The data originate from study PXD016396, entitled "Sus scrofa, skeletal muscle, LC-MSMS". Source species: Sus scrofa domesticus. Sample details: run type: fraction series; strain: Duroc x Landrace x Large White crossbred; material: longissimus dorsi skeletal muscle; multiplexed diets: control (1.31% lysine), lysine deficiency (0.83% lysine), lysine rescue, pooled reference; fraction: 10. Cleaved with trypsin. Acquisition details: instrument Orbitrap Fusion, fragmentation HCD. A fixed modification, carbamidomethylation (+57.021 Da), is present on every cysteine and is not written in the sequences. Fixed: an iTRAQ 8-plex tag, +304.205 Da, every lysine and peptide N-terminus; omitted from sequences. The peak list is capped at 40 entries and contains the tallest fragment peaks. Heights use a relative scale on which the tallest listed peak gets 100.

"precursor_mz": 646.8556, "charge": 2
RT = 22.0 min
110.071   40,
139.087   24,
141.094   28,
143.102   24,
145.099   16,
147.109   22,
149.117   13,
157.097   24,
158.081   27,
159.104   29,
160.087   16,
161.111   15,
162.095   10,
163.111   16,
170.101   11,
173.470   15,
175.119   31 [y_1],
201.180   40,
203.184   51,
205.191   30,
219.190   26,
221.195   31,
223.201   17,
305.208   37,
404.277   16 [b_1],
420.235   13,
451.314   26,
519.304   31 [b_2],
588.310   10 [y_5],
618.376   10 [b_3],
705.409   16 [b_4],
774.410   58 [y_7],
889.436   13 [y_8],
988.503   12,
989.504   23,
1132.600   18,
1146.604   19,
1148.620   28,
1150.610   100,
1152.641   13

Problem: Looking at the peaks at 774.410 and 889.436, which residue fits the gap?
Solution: Difference 115.026, in line with aspartate (D) (residue mass 115.027).

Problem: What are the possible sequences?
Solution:
1. VDVSPTSQR (firm)

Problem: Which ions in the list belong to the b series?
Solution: b1, b2, b3 and b4.

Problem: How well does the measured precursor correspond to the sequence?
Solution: The deviation from the calculated m/z of 646.8592 is -5.6 ppm.

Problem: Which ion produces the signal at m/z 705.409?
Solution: The m/z 705.409 peak is b_4, meaning the first 4 residues (VDVS), charge 1+.

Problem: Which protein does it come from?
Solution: Aconitate hydratase, mitochondrial (ACO2, P16276), residues 556 to 564; the same sequence is also encoded elsewhere (other genes: 9).